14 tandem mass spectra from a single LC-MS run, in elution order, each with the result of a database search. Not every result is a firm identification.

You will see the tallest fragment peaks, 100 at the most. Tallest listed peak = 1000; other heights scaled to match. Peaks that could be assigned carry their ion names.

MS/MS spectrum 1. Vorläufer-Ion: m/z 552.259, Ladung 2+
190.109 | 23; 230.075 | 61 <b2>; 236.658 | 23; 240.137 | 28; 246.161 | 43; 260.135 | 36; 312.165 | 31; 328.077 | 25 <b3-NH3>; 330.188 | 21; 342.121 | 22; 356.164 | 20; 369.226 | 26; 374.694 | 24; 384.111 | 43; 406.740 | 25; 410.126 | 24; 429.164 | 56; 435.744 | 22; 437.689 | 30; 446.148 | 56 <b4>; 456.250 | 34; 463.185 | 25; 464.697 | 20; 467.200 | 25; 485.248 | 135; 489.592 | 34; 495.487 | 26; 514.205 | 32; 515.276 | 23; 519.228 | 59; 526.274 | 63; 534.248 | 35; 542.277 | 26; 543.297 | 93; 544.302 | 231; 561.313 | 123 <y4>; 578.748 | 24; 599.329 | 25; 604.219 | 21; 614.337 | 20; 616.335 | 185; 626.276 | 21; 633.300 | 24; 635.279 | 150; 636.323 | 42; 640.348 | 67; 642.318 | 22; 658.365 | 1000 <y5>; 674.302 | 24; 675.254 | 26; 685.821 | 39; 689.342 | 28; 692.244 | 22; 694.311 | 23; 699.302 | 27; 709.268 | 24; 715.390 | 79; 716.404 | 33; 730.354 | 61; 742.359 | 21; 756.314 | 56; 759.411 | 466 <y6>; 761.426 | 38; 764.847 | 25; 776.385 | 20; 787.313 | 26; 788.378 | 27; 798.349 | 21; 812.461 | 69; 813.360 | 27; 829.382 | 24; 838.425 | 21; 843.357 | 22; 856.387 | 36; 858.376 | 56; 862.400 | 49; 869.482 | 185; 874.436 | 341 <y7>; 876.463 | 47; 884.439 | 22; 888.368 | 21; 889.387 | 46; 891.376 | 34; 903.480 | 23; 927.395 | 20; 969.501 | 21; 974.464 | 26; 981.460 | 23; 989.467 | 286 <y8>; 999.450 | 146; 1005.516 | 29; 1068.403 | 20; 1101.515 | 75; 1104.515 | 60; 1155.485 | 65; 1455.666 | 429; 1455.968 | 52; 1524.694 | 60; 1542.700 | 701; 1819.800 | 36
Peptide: NDDTPW[Oxidation]IAR (prob. 0.70)
Neutral mass: 1102.503 Da

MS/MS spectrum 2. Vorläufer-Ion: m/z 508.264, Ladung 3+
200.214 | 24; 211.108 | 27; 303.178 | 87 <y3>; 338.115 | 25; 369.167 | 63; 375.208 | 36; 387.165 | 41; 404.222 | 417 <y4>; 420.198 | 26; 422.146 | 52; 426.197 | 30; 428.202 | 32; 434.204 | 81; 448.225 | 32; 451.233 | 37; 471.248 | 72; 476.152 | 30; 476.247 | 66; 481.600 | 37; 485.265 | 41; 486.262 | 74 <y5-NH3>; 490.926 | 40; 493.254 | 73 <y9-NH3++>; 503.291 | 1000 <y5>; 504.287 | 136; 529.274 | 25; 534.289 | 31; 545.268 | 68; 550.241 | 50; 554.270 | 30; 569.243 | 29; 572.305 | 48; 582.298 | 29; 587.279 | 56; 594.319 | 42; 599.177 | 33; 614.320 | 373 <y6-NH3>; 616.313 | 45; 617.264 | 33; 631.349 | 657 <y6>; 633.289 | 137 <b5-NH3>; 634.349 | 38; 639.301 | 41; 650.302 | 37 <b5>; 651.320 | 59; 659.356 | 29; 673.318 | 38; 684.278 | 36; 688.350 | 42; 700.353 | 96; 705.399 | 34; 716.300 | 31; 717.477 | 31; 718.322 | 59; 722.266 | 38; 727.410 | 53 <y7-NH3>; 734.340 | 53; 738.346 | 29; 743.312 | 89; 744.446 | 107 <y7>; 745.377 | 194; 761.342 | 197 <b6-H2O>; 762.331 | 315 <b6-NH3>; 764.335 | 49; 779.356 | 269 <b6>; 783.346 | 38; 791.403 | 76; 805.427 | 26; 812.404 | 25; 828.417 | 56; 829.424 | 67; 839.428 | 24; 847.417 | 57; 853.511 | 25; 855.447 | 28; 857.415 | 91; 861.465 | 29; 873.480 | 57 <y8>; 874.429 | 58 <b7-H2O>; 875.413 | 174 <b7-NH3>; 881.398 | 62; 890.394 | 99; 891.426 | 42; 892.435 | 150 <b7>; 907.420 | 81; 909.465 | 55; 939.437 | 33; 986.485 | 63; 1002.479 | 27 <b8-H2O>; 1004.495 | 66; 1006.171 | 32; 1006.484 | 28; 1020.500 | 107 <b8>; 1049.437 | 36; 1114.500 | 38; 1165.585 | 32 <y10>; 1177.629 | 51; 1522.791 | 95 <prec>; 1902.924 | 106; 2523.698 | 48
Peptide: QTKYEELQVTAGR (prob. 0.99)
Modifications: none | Calculated mass: 1521.7787 Da | Share of listed intensity explained: 54% | Neutral mass: 1521.770 Da

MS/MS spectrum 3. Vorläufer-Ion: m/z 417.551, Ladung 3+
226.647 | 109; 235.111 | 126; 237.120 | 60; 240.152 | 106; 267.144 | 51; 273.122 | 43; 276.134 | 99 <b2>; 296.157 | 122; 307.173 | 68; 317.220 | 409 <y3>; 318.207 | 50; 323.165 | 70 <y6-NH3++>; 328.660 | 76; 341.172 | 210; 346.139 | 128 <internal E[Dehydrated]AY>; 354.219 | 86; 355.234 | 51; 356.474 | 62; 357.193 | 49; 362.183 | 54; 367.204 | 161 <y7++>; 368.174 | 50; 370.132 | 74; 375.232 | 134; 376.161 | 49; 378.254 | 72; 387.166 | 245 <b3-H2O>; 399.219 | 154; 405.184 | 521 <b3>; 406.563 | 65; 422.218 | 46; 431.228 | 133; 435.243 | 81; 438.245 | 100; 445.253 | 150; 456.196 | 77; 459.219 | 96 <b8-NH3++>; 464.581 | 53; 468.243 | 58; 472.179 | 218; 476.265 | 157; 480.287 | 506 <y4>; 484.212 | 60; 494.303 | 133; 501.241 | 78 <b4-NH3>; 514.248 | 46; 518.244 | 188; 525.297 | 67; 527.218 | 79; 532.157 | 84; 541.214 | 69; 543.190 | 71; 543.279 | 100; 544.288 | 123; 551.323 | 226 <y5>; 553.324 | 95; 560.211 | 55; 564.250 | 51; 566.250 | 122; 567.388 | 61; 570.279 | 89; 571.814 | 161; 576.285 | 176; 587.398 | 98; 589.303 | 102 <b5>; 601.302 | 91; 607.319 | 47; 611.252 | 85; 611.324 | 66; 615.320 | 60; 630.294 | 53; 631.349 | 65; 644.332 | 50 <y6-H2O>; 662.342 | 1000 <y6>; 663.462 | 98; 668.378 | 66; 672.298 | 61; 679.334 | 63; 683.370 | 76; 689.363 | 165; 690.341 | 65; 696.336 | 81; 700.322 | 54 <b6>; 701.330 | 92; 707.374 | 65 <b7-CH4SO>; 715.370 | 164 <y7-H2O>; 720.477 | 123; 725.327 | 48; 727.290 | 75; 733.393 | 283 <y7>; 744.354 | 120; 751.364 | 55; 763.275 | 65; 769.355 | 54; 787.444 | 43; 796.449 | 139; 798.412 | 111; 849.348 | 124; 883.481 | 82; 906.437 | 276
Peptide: M[Oxidation]KEIAE[Dehydrated]AYLGK (prob. 0.90)
Modifications: oxidation on M1 and dehydration on E6 | Calculated mass: 1249.6377 Da | Share of listed intensity explained: 36% | Protein's organism: Homo sapiens | Neutral mass: 1249.631 Da

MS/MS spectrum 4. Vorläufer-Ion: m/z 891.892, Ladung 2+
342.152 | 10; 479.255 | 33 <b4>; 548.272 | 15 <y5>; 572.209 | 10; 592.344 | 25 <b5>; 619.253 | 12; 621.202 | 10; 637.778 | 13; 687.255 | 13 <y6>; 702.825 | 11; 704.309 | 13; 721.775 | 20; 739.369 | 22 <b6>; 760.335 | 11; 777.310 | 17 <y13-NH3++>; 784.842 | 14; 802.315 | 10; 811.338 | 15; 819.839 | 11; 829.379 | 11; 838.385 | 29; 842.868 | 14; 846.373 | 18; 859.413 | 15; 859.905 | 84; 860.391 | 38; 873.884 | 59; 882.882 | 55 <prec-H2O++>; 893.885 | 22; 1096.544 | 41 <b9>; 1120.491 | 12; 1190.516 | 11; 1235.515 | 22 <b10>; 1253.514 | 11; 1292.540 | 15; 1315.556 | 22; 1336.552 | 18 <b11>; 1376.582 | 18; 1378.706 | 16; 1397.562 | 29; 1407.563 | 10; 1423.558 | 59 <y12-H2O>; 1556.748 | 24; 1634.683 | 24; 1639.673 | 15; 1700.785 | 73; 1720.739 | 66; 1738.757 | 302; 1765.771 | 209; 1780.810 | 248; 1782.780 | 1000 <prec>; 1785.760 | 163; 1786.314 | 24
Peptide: VIEHIM[Oxidation]EDLDTNADK with an aluminium ion in place of three protons (+23.958 Da) (unlocalised) (prob. 0.40)
Neutral mass: 1781.769 Da

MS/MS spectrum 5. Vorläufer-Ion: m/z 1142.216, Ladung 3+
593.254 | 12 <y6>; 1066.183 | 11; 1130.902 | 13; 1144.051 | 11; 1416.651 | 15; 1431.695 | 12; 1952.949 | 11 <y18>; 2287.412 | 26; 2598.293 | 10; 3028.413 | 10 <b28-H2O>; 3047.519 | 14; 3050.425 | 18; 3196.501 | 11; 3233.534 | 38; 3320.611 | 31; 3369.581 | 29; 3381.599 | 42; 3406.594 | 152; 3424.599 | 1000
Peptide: EVFTSSSSSSSRQTRPILKEQSSSSFSQGQSS via the M+1 peak (prob. 0.30)
Neutral mass: 3423.626 Da (M+1 peak)

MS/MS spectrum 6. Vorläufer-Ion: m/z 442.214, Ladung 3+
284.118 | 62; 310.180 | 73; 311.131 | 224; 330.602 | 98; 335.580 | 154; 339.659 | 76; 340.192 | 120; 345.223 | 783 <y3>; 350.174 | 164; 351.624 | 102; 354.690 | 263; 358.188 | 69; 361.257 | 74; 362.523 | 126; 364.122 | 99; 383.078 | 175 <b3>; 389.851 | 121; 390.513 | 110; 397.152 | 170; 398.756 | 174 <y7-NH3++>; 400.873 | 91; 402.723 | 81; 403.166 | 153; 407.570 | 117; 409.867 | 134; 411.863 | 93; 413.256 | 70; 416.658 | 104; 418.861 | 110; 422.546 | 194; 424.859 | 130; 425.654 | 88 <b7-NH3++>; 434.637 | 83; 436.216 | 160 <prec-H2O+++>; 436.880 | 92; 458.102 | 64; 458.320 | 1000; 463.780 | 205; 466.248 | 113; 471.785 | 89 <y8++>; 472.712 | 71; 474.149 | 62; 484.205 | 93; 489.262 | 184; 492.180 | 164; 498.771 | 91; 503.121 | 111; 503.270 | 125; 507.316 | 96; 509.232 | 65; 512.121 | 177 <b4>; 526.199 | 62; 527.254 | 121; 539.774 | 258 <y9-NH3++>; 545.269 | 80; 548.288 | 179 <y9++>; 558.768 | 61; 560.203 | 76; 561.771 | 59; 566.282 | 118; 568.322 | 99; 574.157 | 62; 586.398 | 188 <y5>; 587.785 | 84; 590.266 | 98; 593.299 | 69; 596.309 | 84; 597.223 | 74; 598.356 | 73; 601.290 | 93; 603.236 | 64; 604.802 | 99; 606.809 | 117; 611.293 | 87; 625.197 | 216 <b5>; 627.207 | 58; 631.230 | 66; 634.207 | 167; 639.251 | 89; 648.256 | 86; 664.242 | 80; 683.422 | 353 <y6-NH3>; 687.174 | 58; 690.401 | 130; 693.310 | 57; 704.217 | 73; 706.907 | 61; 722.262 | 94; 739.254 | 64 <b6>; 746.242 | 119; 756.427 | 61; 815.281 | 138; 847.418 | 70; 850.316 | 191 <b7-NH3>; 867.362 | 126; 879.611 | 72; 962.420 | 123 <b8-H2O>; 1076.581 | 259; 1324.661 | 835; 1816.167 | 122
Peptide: NDEELNKLLGR plus an aluminium ion in place of three protons (+23.958 Da), site not determined (prob. 0.90)
Neutral mass: 1323.620 Da

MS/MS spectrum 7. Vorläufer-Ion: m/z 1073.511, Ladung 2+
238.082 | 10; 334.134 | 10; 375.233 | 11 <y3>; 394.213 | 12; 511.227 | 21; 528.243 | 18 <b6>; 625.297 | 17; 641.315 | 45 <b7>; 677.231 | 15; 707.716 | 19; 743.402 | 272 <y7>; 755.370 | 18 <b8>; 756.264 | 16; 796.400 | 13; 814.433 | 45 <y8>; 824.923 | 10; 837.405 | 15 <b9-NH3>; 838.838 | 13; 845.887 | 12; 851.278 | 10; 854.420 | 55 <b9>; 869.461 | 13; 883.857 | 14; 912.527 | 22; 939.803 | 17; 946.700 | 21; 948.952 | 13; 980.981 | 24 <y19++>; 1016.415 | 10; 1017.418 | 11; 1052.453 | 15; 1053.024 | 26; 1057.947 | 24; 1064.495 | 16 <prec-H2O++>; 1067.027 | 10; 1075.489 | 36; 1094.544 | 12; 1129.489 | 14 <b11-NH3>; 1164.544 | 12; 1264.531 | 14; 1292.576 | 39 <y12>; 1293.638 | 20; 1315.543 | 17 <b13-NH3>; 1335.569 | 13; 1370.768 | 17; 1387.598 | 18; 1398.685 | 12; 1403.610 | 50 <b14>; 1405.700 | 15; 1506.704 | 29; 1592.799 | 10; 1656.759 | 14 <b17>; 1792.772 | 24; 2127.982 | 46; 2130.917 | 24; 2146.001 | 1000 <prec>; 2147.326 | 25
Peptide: GQVGGEINVEM[Dioxidation]DAAPGVDLSR (prob. 0.40)
Neutral mass: 2145.007 Da

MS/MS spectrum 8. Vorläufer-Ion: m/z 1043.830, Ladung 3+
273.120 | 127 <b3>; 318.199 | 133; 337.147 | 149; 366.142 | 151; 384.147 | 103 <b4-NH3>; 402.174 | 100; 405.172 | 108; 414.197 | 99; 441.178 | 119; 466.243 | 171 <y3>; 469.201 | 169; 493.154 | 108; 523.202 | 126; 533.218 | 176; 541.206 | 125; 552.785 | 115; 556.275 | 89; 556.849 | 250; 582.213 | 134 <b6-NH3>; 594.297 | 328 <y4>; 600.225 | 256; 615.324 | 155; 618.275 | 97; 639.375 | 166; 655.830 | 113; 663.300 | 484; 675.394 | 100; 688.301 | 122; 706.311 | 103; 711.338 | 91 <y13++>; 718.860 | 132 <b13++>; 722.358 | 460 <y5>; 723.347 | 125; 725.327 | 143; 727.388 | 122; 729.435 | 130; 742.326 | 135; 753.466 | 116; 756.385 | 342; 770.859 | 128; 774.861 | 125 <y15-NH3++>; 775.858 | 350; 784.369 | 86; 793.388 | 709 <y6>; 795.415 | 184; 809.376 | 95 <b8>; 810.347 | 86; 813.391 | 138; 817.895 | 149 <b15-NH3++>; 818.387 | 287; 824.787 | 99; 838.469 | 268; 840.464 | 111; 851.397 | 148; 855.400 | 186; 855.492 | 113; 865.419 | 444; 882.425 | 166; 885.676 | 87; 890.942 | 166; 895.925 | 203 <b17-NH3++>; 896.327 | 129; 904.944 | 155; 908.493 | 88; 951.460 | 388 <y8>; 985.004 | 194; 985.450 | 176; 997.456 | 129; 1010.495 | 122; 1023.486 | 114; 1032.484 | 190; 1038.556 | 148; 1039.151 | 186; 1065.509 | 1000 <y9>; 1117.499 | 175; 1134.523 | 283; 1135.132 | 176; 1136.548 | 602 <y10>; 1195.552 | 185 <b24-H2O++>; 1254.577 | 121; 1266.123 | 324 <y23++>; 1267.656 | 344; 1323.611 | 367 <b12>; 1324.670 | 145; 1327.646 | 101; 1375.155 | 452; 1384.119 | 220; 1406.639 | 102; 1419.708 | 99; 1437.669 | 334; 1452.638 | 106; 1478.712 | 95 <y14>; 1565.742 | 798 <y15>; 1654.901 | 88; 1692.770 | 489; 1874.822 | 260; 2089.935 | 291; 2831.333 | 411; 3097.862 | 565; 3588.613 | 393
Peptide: QSGQT[Dehydrated]DPLQKEELQSGVDAANSAAQQYQR (prob. 0.35) / QSGQTD[Dehydrated]PLQKEELQSGVDAANSAAQQYQR (prob. 0.25) / QS[Dehydrated]GQTDPLQKEELQSGVDAANSAAQQYQR (prob. 0.15) / QSGQTDPLQKEE[Dehydrated]LQSGVDAANSAAQQYQR (prob. 0.10)
Protein's organism: Homo sapiens | Neutral mass: 3128.468 Da

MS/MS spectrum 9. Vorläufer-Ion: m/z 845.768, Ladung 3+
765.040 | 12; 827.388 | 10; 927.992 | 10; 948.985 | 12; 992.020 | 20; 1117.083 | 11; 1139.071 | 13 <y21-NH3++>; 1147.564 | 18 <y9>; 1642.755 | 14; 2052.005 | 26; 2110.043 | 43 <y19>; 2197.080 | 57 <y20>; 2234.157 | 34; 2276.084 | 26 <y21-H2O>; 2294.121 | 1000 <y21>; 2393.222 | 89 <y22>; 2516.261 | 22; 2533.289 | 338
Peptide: AAVPSGASTGIYEALELRDN[Deamidated]DKTR (prob. 0.25)
Neutral mass: 2534.282 Da

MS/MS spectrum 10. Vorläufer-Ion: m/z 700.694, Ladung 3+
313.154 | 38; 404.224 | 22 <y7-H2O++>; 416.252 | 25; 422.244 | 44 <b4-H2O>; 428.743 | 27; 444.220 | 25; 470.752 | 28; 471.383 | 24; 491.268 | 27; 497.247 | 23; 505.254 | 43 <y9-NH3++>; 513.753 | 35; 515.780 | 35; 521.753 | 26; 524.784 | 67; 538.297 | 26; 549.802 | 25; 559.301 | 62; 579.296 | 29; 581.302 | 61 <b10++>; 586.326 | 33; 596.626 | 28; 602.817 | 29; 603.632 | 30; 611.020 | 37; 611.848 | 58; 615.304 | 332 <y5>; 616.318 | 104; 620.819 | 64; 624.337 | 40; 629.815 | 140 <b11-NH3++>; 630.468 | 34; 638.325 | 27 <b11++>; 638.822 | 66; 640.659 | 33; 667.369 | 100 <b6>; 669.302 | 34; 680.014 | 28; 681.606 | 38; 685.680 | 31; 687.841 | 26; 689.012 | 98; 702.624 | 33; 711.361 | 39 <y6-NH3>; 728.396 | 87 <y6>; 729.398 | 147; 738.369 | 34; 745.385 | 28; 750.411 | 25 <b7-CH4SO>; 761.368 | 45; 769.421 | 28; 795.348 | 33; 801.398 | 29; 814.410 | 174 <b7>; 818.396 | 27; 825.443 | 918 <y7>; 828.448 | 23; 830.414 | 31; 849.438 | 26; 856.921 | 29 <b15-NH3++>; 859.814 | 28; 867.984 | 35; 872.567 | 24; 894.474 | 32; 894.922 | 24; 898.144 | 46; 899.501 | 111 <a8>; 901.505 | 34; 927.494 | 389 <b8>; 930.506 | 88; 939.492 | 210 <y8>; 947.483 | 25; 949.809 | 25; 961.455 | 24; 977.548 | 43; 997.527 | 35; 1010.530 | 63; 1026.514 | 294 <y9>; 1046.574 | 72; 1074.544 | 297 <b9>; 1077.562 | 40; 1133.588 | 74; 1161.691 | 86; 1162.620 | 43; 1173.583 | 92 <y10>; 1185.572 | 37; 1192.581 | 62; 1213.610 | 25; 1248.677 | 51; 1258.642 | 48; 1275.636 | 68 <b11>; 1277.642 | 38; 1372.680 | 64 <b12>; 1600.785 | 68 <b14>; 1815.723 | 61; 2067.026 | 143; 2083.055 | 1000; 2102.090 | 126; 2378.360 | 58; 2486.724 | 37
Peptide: KPVN[Deamidated]VQM[Oxidation]LFSNPLDEPVR (prob. 0.50) / KPVNVQ[Deamidated]M[Oxidation]LFSNPLDEPVR (prob. 0.45)
Protein's organism: Homo sapiens | Neutral mass: 2099.060 Da

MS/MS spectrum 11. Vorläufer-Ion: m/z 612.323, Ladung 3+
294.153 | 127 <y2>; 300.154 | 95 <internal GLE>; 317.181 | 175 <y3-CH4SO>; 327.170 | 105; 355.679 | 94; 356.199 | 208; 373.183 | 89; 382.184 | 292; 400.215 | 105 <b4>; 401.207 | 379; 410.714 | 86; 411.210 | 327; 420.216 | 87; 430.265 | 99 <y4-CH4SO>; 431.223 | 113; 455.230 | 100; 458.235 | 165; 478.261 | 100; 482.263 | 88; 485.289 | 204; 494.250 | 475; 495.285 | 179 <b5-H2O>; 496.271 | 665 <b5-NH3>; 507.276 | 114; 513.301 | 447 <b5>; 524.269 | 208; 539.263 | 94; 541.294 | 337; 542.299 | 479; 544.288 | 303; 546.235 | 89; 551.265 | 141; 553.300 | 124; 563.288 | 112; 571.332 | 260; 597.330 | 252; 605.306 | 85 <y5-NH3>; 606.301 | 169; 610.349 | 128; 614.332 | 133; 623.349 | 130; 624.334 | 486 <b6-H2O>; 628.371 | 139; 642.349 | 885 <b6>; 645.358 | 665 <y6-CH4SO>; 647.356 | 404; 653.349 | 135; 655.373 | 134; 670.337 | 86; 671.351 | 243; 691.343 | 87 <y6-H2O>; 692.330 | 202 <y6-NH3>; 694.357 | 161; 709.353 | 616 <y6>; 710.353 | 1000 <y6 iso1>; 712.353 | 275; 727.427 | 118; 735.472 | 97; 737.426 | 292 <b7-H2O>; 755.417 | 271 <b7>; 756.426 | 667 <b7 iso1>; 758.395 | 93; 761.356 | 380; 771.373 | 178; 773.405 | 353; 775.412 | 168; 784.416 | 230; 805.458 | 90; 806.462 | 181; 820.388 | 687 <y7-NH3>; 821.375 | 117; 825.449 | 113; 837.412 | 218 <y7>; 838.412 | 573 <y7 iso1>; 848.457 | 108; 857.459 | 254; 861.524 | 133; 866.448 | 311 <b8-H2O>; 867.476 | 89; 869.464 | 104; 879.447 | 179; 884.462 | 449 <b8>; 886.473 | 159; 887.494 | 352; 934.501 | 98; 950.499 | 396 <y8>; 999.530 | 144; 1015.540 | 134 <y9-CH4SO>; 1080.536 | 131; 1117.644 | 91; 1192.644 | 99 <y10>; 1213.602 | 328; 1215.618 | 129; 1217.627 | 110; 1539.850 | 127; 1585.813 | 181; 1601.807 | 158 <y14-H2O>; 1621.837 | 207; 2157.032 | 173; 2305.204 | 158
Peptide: TLQGLEIELQSQLSM[Oxidation]K via the M+1 peak (prob. 0.35) / TLQGLEIELQSQ[Deamidated]LSM[Oxidation]K (prob. 0.20) / TIQGLEIELQSQ[Deamidated]LSM[Oxidation]K (prob. 0.20) / TLQGLEIELQ[Deamidated]SQLSM[Oxidation]K (prob. 0.10)
Neutral mass: 1833.947 Da (M+1 peak)

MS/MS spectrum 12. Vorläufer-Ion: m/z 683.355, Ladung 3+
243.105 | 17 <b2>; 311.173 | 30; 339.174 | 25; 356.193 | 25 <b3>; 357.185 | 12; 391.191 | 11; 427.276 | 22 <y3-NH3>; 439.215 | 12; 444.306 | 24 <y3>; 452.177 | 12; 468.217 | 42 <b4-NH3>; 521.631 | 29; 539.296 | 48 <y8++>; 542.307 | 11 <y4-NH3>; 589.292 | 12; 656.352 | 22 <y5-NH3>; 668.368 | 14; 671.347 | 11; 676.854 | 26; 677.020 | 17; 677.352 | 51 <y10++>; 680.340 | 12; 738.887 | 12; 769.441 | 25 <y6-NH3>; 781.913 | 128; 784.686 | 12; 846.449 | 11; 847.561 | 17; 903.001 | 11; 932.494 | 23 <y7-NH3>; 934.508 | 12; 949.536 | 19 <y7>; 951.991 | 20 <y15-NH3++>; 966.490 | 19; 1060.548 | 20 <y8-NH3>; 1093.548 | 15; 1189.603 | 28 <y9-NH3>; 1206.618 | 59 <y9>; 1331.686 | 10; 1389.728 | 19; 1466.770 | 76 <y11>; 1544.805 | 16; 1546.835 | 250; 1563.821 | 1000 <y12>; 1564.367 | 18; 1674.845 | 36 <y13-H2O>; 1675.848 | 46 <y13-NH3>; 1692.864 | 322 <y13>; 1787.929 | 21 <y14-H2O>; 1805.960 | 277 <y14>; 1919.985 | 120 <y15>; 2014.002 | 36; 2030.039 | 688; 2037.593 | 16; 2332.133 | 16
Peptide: QNLEPLFEQYINN[Deamidated]LRR (prob. 0.95) / QNLEPLFEQYIN[Deamidated]NLRR (prob. 0.05)
Modifications: deamidation on N13 | Calculated mass: 2047.0487 Da | Share of listed intensity explained: 61% | Neutral mass: 2047.043 Da

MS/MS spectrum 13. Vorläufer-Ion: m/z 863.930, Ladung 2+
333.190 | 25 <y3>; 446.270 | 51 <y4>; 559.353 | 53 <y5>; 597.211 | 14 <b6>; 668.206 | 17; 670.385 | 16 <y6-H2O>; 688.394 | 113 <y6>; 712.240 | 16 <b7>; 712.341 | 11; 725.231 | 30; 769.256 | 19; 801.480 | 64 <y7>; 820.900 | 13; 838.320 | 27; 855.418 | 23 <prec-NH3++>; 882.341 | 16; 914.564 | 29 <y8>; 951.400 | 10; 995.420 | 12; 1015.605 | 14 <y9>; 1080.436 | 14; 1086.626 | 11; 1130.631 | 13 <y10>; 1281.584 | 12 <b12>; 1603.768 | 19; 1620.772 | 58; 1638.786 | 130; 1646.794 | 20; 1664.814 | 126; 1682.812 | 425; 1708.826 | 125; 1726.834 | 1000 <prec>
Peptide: GLGTDEDTLIEILASR + an aluminium ion in place of three protons (+23.958 Da) (site open) (prob. 0.90)
Protein's organism: Homo sapiens | Neutral mass: 1725.845 Da

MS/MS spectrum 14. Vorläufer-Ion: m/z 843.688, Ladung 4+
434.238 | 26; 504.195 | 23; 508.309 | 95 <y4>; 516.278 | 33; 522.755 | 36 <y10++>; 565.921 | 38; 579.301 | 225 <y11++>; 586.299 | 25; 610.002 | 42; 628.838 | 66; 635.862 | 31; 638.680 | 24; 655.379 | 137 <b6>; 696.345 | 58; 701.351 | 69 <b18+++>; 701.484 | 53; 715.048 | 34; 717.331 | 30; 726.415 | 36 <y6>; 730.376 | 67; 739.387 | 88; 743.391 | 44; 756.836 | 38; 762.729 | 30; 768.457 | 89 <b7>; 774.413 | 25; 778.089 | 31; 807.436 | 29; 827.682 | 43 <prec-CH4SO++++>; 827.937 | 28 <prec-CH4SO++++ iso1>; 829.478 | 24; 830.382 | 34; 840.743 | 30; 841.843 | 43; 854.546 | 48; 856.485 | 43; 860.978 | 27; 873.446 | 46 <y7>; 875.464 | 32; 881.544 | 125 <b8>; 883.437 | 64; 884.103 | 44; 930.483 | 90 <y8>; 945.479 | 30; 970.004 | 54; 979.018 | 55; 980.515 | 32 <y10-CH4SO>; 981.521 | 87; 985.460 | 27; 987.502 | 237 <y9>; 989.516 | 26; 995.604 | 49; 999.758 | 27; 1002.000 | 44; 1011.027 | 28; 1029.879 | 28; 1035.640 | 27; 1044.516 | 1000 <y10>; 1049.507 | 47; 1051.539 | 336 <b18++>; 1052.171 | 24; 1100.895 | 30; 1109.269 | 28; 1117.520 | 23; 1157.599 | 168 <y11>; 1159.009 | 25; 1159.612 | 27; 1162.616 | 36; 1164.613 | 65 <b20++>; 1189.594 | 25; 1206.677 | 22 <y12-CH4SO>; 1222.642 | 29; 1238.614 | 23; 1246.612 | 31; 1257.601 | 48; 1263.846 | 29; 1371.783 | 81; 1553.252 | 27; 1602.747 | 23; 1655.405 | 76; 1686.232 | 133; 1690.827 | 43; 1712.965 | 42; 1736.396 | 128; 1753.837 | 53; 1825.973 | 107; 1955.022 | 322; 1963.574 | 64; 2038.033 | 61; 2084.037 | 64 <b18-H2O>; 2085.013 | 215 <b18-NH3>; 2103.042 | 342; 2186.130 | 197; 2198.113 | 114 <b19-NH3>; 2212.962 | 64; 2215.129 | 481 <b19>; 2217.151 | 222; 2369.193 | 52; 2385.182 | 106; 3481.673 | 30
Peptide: VADKIQLINNM[Dioxidation]LDKVNEMIIGGGM[Oxidation]AFTFLK (prob. 0.20) / VADKIQLINNMLDKVNEM[Dioxidation]IIGGGM[Oxidation]AFTFLK (prob. 0.20)
Neutral mass: 3370.723 Da

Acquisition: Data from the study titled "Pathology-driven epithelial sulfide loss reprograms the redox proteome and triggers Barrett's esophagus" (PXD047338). Sample source (organism): Homo sapiens. The study examines protein persulfidation and total proteome changes in esophageal epithelium across healthy squamous, reflux-exposed (GERD) and metaplastic (Barrett's esophagus) tissue from patients. Experimental models altering hydrogen sulfide levels are also used. Conditions of this sample: material: esophageal biopsy. The proteins underwent trypsin digestion. Acquired on timsTOF Pro 2.